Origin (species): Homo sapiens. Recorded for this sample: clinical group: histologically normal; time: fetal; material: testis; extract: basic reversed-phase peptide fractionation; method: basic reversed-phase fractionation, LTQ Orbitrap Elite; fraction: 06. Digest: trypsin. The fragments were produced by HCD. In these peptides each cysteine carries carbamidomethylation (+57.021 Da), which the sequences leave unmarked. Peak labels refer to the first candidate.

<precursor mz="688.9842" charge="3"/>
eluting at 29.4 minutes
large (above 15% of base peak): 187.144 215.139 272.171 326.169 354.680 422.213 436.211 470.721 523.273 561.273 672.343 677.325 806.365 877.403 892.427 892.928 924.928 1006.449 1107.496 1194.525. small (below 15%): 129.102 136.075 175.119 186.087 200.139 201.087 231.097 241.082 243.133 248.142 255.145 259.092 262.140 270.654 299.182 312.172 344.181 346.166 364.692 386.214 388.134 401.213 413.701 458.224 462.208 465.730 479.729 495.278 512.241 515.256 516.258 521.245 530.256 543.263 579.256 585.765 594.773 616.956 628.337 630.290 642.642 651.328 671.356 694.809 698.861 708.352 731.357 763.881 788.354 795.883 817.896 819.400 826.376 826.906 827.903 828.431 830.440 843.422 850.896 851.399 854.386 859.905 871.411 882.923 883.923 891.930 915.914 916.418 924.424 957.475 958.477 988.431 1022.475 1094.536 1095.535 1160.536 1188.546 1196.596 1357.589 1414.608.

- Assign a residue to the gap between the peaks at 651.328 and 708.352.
  Delta = 57.024; match: glycine (G) (residue mass 57.021).

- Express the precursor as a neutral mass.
  Result 2063.931 Da; calc: (m/z − 1.00728) × 3.

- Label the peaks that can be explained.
  136.075 is immonium Y | 175.119 is y1 | 186.087 is int. QG | 201.087 is int. EA | 231.097 is int. TE | 241.082 is int. EE-H2O | 255.145 is y2-NH3 | 259.092 is int. EE | 262.140 is b4^2 | 272.171 is y2 | 299.182 is b2 | 326.169 is b5^2 | 346.166 is b6-NH3^2 | 354.680 is b6^2 | 386.214 is b3 | 401.213 is y3 | 436.211 is b7^2 | 470.721 is b8-H2O^2 | 479.729 is b8^2 | 495.278 is a4 | 512.241 is y4-H2O | 521.245 is b9-H2O^2 | 523.273 is b4 | 530.256 is y4 | 585.765 is b10-H2O^2 | 594.773 is b10^2 | 630.290 is b11^2 | 651.328 is b5 | 677.325 is y5 | 694.809 is b12^2 | 708.352 is b6 | 788.354 is y6-H2O | 806.365 is y6 | 843.422 is a7 | 854.386 is b7-NH3 | 871.411 is b7 | 877.403 is y7 | 988.431 is y8-H2O | 1006.449 is y8 | 1107.496 is y9 | 1160.536 is a10 | 1188.546 is b10 | 1194.525 is y10 | 1357.589 is y11 | 1414.608 is y12

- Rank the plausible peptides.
  [Carbamyl]-RVSHQGYSTEAEFEEPR [firm]

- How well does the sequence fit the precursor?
  The calculated m/z is 688.9838, so the error is +0.5 ppm.

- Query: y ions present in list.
  y1, y2, y3, y4, y5, y6, y7, y8, y9, y10, y11 and y12.

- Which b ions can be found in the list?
  b2, b3, b4, b5, b6, b7, b8, b10, b11 and b12.

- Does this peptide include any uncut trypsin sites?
  1 found, after R1.